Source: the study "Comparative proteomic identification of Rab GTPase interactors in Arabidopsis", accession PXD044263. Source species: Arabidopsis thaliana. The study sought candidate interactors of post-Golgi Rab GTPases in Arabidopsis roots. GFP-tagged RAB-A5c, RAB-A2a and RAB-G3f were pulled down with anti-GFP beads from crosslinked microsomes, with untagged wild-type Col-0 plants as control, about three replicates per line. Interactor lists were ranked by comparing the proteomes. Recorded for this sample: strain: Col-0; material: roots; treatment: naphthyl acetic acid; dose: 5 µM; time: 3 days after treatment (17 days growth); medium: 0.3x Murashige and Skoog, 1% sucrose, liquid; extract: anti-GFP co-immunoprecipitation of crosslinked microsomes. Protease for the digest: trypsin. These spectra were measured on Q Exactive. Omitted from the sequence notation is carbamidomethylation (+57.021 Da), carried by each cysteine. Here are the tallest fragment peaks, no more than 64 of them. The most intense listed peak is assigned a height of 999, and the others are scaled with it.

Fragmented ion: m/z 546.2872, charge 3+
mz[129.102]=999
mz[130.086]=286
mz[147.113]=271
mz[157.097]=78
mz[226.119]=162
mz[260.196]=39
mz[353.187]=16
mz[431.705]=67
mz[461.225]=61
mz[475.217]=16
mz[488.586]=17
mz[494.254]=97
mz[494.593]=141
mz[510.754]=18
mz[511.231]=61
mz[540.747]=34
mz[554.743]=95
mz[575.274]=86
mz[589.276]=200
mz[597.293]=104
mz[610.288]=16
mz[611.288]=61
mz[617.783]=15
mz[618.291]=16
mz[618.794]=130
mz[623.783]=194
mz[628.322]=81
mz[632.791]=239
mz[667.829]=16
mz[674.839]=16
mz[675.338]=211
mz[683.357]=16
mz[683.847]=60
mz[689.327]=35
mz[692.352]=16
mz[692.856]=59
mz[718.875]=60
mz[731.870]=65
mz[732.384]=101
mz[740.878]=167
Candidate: GVPQITVESVESLIK with a calcium ion in place of two protons (+37.947 Da); the site is not settled
ID confidence: 0.40
Alternative assignments: other (prob. 0.60)
Observed mass: 1635.840 Da
Explained peaks:
mz,ion
129.102,a2
130.086,y1-NH3
147.113,y1
157.097,b2
226.119,internal PQ
260.196,y2
494.254,y13^3
494.593,y13^3 iso1
628.322,y11^2
683.357,y12-H2O^2
683.847,y12-NH3^2
692.352,y12^2
731.870,y13-H2O^2
740.878,y13^2